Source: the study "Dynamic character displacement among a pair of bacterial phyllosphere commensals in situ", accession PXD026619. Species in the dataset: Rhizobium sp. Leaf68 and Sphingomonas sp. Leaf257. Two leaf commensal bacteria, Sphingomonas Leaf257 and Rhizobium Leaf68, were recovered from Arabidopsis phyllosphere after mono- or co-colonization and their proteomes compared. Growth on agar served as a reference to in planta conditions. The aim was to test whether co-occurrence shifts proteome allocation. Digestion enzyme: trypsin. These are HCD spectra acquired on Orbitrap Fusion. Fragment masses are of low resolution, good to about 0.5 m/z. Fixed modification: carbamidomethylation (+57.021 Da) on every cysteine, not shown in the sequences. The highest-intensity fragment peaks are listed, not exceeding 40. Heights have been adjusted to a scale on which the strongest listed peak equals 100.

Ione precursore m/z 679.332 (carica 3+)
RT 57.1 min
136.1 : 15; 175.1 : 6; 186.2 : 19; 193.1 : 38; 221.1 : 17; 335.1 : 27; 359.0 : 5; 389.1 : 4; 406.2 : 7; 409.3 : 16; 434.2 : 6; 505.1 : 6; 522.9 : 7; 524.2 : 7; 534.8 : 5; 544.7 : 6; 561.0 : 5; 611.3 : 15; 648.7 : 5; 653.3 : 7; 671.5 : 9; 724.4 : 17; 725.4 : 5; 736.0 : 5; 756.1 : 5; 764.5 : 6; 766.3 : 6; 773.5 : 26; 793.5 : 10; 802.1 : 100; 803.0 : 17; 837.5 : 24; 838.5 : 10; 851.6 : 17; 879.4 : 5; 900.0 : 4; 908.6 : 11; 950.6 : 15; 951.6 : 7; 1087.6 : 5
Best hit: GYNVGGEQSGHIILSDYAR
Est. probability: 0.99
Mods: none
Theoretical neutral mass: 2034.9759 Da
Matched intensity: 78%
Source protein: Phosphoglucosamine mutase (glmM, A0A147J971)
Residues the ladder does not order: G1-Y2, G6-G10, Y17-A18
Peaks accounted for:
ion	m/z
imm. Y	136.1
y1	175.1
a2	193.1
b2	221.1
b3	335.1
a4	406.2
y3	409.3
b4	434.2
y4	524.2
y5	611.3
y12-H2O²⁺	671.5
y6	724.4
y6+i	725.4
y13-H2O²⁺	736.0
y14-H2O²⁺	764.5
y14²⁺	773.5
y15²⁺	802.1
y7	837.5
y7+i	838.5
y16²⁺	851.6
y17²⁺	908.6
y8	950.6
y8+i	951.6
y9	1087.6